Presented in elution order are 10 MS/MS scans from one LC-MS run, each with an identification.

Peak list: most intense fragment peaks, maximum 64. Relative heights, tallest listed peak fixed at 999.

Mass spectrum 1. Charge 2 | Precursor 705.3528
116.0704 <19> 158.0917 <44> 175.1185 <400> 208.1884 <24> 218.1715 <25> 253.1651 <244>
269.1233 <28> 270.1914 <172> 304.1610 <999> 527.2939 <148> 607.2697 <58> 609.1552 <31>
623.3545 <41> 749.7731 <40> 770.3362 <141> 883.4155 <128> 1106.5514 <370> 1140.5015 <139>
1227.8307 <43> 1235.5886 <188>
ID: LRQEIYSSEER
Probability correct: 99%
Runners-up: none found
Order taken from the database: L1-R2, Q3-E4, S7-E9
Identified fragments:
- 175.1185: y1
- 304.1610: y2
- 607.2697: y5
- 770.3362: y6
- 883.4155: y7
- 1140.5015: y9
- 270.1914: b2
- 527.2939: b4
- 1106.5514: b9
- 1235.5886: b10
- 158.0917: y1-NH3
- 253.1651: b2-NH3
- 623.3545: b5-NH3

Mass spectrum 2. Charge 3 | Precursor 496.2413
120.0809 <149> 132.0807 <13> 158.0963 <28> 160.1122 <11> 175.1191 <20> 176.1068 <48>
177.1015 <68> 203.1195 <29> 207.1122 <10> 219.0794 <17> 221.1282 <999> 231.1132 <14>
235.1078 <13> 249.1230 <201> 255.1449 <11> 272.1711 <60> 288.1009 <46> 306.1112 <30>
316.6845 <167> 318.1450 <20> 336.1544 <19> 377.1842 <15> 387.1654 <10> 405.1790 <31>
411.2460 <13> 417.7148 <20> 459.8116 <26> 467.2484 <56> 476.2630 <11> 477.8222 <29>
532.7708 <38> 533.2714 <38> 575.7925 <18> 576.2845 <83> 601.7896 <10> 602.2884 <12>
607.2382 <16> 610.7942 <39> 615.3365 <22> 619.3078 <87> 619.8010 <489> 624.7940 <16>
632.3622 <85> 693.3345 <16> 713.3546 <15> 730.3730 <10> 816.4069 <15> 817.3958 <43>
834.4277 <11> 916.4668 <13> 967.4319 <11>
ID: TFSSMVSN[+0.9840]GFRPR
Probability correct: 99%
Runners-up: none found
Order taken from the database: S7-N8, G9-R11
Identified fragments:
- 175.1191: y1
- 272.1711: y2
- 632.3622: y5
- 316.6845: y5^2
- 834.4277: y7
- 417.7148: y7^2
- 467.2484: y8^2
- 532.7708: y9^2
- 576.2845: y10^2
- 619.8010: y11^2
- 693.3345: y12^2
- 249.1230: b2
- 336.1544: b3
- 255.1449: y2-NH3
- 411.2460: y3-NH3
- 615.3365: y5-NH3
- 816.4069: y7-H2O
- 817.3958: y7-NH3
- 916.4668: y8-NH3
- 610.7942: y11-H2O^2
- 231.1132: b2-H2O
- 318.1450: b3-H2O
- 405.1790: b4-H2O
- 221.1282: a2
- 207.1122: FS-CO internal
- 219.0794: SM internal
- 235.1078: FS internal
- 288.1009: SSM-H2O internal
- 306.1112: SSM internal
- 120.0809: imm(F)
- 533.2714: y9^2+i

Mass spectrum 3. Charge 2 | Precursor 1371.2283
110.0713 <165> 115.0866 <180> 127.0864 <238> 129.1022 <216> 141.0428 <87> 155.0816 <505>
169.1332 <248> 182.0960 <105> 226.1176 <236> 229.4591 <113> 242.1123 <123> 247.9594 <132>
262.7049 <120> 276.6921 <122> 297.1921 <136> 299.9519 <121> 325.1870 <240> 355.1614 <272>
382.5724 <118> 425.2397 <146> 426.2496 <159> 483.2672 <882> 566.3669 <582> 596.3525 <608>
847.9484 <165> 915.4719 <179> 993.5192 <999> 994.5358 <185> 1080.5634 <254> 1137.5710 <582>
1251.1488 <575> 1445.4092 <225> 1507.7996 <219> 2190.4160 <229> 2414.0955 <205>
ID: LKGPVAPQEWQGSLLGSPYHLGPGPR
Probability correct: 90%
Runners-up: none found
Order taken from the database: L1-A6, P7-Q11, G12-L15, P18-H20, P23-R26
Identified fragments:
- 426.2496: y4
- 483.2672: y5
- 596.3525: y6
- 993.5192: y9
- 1080.5634: y10
- 1137.5710: y11
- 1507.7996: y15
- 566.3669: b6
- 127.0864: GP-CO internal
- 155.0816: GP internal
- 226.1176: PQ internal
- 242.1123: GSP internal
- 325.1870: GPVA internal
- 355.1614: PQE internal
- 110.0713: imm(H)

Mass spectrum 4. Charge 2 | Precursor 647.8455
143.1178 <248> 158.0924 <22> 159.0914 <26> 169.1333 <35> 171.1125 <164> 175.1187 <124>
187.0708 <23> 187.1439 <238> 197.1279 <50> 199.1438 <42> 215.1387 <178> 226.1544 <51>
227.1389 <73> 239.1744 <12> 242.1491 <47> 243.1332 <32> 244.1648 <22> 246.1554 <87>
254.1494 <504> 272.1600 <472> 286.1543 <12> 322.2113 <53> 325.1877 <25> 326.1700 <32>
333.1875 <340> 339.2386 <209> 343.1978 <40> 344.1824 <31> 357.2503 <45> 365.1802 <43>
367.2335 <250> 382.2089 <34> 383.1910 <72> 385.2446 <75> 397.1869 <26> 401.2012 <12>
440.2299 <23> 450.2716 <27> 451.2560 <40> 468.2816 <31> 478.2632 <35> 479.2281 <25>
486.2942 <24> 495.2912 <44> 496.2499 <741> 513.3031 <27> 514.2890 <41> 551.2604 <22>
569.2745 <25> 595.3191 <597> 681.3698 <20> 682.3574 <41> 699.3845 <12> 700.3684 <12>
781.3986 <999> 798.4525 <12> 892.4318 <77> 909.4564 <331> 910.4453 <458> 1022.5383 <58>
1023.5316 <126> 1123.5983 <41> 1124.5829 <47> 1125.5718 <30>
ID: GLTLQWVYSAR at M+1
Probability correct: 90%
Runners-up: none found
Order taken from the database: G1-L2
Identified fragments:
- 175.1187: y1
- 246.1554: y2
- 333.1875: y3
- 496.2499: y4
- 595.3191: y5
- 781.3986: y6
- 909.4564: y7
- 1022.5383: y8
- 1123.5983: y9
- 171.1125: b2
- 272.1600: b3
- 385.2446: b4
- 513.3031: b5
- 699.3845: b6
- 798.4525: b7
- 158.0924: y1-NH3
- 479.2281: y4-NH3
- 892.4318: y7-NH3
- 254.1494: b3-H2O
- 367.2335: b4-H2O
- 495.2912: b5-H2O
- 681.3698: b6-H2O
- 682.3574: b6-NH3
- 143.1178: a2
- 244.1648: a3
- 357.2503: a4
- 187.1439: LT-CO internal
- 197.1279: LT-H2O internal
- 215.1387: LT internal
- 242.1491: LQ internal
- 286.1543: WV internal
- 325.1877: TLQ-H2O internal
- 343.1978: TLQ internal
- 159.0914: imm(W)

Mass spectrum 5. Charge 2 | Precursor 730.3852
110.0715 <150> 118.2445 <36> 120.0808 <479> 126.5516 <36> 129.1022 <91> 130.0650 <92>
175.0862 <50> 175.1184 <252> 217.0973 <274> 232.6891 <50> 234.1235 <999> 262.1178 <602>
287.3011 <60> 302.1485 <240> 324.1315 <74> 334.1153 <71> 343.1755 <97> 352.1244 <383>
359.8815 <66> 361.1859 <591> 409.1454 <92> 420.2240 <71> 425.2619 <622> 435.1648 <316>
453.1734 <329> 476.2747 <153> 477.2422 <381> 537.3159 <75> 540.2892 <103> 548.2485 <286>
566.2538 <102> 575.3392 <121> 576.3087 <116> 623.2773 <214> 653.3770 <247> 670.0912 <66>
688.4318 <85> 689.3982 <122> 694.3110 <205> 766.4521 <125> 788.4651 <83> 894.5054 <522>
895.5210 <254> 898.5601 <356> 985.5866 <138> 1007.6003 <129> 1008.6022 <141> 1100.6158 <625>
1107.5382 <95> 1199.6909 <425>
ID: [+42.0106]-GDHTLGALLDHLR
Probability correct: 99%
Runners-up: none found
Order taken from the database: G1-H3, H11-L12
Identified fragments:
- 175.1184: y1
- 425.2619: y3
- 540.2892: y4
- 653.3770: y5
- 766.4521: y6
- 894.5054: y8
- 1007.6003: y9
- 352.1244: b3
- 453.1734: b4
- 566.2538: b5
- 623.2773: b6
- 694.3110: b7
- 334.1153: b3-H2O
- 435.1648: b4-H2O
- 548.2485: b5-H2O
- 324.1315: a3
- 110.0715: imm(H)
- 1008.6022: y9+i

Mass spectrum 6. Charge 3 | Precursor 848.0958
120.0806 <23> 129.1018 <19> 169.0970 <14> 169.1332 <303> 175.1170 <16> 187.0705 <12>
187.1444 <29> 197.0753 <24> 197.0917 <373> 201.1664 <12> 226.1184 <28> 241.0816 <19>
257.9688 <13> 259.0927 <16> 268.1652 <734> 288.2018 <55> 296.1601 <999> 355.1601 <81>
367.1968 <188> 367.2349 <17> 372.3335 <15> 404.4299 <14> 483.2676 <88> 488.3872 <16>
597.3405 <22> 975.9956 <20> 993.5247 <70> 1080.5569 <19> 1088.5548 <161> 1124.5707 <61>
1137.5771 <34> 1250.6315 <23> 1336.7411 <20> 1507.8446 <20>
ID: [+42.0106]-GPVAPQEWQGSLLGSPYHLGPGPR
Probability correct: 90%
Runners-up: none found
Order taken from the database: G1-P2, P5-Q6, E7-L13, P16-L19, G20-P23
Identified fragments:
- 175.1170: y1
- 483.2676: y5
- 993.5247: y9
- 1080.5569: y10
- 1137.5771: y11
- 975.9956: y18^2
- 1088.5548: y20^2
- 197.0917: b2
- 296.1601: b3
- 367.1968: b4
- 169.0970: a2
- 268.1652: a3
- 226.1184: PQ internal
- 355.1601: PQE internal

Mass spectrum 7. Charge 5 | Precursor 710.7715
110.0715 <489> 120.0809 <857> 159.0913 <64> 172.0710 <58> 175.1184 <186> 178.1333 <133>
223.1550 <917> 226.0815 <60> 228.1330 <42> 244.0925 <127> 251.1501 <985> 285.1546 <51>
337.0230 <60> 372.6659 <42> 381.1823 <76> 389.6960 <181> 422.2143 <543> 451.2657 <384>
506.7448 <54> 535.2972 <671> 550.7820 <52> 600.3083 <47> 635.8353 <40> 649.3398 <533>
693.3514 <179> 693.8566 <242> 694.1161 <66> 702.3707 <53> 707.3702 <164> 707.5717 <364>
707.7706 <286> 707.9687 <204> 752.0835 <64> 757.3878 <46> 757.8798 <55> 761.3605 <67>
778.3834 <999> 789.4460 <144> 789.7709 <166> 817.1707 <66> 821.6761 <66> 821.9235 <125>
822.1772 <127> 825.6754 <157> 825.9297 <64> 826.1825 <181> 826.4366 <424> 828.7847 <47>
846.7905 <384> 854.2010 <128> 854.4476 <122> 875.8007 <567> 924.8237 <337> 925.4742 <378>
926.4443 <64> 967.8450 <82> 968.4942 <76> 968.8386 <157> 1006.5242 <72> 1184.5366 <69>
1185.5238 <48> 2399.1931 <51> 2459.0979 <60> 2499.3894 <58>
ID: HIGNLNEFSGDLKARGLTLQWVYSARGDYIR
Probability correct: 90%
Runners-up: none found
Order taken from the database: H1-I2, G3-N4, G10-D11, L12-L19, Y23-D28, Y29-I30
Identified fragments:
- 175.1184: y1
- 451.2657: y3
- 550.7820: y9^2
- 600.3083: y10^2
- 693.3514: y11^2
- 757.3878: y12^2
- 789.4460: y20^3
- 846.7905: y22^3
- 875.8007: y23^3
- 924.8237: y24^3
- 967.8450: y25^3
- 251.1501: b2
- 422.2143: b4
- 535.2972: b5
- 649.3398: b6
- 778.3834: b7
- 389.6960: b7^2
- 506.7448: b9^2
- 1184.5366: b11
- 761.3605: b7-NH3
- 381.1823: b7-NH3^2
- 223.1550: a2
- 707.3702: precursor-NH3^5
- 172.0710: GN internal
- 226.0815: NE-H2O internal
- 228.1330: NL internal
- 244.0925: NE internal
- 285.1546: IGN internal
- 110.0715: imm(H)
- 120.0809: imm(F)
- 159.0913: imm(W)
- 693.8566: y11^2+i
- 707.5717: precursor-NH3^5+i
- 707.7706: precursor-NH3^5+2i
- 707.9687: precursor-NH3^5+3i

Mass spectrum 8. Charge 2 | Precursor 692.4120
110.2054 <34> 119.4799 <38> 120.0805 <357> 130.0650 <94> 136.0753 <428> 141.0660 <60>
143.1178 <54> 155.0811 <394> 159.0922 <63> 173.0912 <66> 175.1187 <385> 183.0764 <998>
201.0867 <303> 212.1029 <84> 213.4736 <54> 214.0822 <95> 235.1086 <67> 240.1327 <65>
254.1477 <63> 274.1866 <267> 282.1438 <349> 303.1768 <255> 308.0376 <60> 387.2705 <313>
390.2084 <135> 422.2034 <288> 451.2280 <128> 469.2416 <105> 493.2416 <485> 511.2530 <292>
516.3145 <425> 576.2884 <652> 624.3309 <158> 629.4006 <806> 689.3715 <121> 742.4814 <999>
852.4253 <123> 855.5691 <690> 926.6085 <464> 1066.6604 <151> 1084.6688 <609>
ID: [+42.0106]-SAVGTAILLELVR
Probability correct: 99%
Runners-up: none found
Order taken from the database: S1-A2, G4-T5
Identified fragments:
- 175.1187: y1
- 274.1866: y2
- 387.2705: y3
- 516.3145: y4
- 629.4006: y5
- 742.4814: y6
- 855.5691: y7
- 926.6085: y8
- 1084.6688: y10
- 201.0867: b2
- 1066.6604: y10-H2O
- 183.0764: b2-H2O
- 282.1438: b3-H2O
- 511.2530: b6-H2O
- 624.3309: b7-H2O
- 173.0912: a2

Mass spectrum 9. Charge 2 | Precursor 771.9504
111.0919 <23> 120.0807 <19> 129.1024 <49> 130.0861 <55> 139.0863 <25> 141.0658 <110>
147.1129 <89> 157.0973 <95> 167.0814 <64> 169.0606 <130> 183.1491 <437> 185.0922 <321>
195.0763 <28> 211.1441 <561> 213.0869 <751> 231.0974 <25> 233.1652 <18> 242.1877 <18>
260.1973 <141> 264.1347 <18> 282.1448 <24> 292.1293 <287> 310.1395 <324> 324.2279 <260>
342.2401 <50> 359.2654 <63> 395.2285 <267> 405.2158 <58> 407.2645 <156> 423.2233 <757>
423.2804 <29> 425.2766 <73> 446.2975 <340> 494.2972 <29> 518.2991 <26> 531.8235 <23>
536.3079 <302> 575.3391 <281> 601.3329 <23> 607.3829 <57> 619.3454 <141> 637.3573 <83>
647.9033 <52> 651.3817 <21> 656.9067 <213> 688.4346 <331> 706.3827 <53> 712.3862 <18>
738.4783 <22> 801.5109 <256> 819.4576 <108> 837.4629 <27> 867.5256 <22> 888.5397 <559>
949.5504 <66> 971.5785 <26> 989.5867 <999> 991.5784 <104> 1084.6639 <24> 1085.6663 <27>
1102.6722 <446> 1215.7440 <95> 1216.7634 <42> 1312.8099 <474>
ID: [+42.0106]-TSPLLTSLIESVLK
Probability correct: 99%
Runners-up: none found
Order taken from the database: T1-S2, P3-L4
Identified fragments:
- 147.1129: y1
- 260.1973: y2
- 359.2654: y3
- 446.2975: y4
- 575.3391: y5
- 801.5109: y7
- 888.5397: y8
- 989.5867: y9
- 1102.6722: y10
- 1312.8099: y12
- 656.9067: y12^2
- 231.0974: b2
- 129.1024: y1-H2O
- 130.0861: y1-NH3
- 242.1877: y2-H2O
- 342.2401: y3-NH3
- 971.5785: y9-H2O
- 1084.6639: y10-H2O
- 647.9033: y12-H2O^2
- 213.0869: b2-H2O
- 310.1395: b3-H2O
- 423.2233: b4-H2O
- 536.3079: b5-H2O
- 637.3573: b6-H2O
- 157.0973: SP-CO internal
- 167.0814: SP-H2O internal
- 183.1491: PL-CO internal
- 185.0922: SP internal
- 211.1441: PL internal
- 324.2279: PLL internal
- 425.2766: PLLT internal
- 1085.6663: y10-H2O+i

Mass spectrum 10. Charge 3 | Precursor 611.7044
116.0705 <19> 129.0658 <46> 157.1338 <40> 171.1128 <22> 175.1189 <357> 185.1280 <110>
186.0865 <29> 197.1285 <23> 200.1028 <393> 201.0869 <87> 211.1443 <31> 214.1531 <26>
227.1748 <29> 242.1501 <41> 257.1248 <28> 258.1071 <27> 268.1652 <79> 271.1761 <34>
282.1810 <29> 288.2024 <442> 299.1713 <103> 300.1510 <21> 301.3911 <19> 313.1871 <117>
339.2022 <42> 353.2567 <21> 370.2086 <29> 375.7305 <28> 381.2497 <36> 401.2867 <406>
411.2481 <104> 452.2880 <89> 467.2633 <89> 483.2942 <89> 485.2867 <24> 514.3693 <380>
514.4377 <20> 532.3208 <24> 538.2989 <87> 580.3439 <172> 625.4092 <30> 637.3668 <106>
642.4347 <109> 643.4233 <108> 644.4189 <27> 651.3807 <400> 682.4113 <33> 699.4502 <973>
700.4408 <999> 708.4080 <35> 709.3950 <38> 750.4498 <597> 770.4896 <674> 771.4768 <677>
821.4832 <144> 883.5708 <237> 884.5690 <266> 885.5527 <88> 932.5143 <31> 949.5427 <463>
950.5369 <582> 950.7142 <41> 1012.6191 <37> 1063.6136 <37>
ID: LPAVAQAVAQ[+0.9840]LAGQLLIR
Probability correct: 90%
Runners-up: LPAVAQAVAQLAGQLLIR at M+1 (confidence 5%)
Order taken from the database: L1-P2
Identified fragments, taking the likeliest candidate:
- 175.1189: y1
- 288.2024: y2
- 401.2867: y3
- 514.3693: y4
- 642.4347: y5
- 699.4502: y6
- 770.4896: y7
- 883.5708: y8
- 1012.6191: y9
- 211.1443: b2
- 282.1810: b3
- 381.2497: b4
- 452.2880: b5
- 580.3439: b6
- 651.3807: b7
- 750.4498: b8
- 821.4832: b9
- 950.5369: b10
- 1063.6136: b11
- 271.1761: y2-NH3
- 625.4092: y5-NH3
- 932.5143: b10-H2O
- 353.2567: a4
- 129.0658: AG internal
- 157.1338: LA-CO internal
- 171.1128: AV internal
- 185.1280: LA internal
- 186.0865: GQ internal
- 200.1028: AQ internal
- 201.0869: AQ[+0.9840] internal
- 214.1531: QL-CO internal
- 227.1748: LL internal
- 242.1501: QL internal
- 257.1248: AGQ internal
- 268.1652: PAV internal
- 299.1713: VAQ internal
- 339.2022: PAVA internal
- 370.2086: AVAQ internal
- 467.2633: PAVAQ internal
- 538.2989: PAVAQA internal
- 884.5690: y8+i

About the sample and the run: Sampled organism(s): Homo sapiens. The proteins were cleaved with trypsin. Precursor fragmentation: HCD.